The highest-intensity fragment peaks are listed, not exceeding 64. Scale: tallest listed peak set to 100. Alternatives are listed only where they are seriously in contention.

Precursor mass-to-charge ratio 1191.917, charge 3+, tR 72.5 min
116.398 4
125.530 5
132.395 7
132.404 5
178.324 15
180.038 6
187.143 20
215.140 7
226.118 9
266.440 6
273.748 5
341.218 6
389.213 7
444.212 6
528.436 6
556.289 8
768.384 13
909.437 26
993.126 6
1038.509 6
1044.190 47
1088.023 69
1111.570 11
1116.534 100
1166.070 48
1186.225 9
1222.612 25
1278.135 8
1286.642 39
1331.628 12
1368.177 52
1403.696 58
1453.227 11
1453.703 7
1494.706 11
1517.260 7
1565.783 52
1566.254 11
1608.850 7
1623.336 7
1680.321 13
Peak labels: 556.289 y(9)++ | 909.437 y(15)++ | 1088.023 y(18)++ | 1116.534 y(19)++ | 1166.070 y(20)++ | 1222.612 y(21)++ | 1286.642 y(22)++ | 1368.177 y(23)++ | 1403.696 y(24)++ | 1453.227 y(25)++ | 1517.260 y(26)++ | 1565.783 y(27)++ | 1680.321 y(29)++ | 215.140 b(2) | 444.212 b(4) | 1278.135 y(22)-NH3++ | 187.143 a(2) | 226.118 internal PQ | 341.218 internal QLV
Sequences that fit:
- TLNDPQVAYQLVGPPYPYTETDAHGWSELRR (fairly high, 90%)
PTMs: none
Molecular formula: C161H237N43O50
Explained intensity: 73%
Bonds covered: 13 of 30
Neutral mass: 3572.729 Da
Order not shown by the fragments: T1-L2, N3-D4, P14-Y16, P17-D22, A23-R31

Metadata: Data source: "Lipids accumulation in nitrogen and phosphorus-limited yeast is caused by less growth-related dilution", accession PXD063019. The study's record names Yarrowia lipolytica and Rhodotorula toruloides. Experimental condition: strain: IFO0880; material: cells; method: label-free data-dependent acquisition, Orbitrap Fusion Lumos. The protease here was trypsin. The spectra were recorded with HCD fragmentation.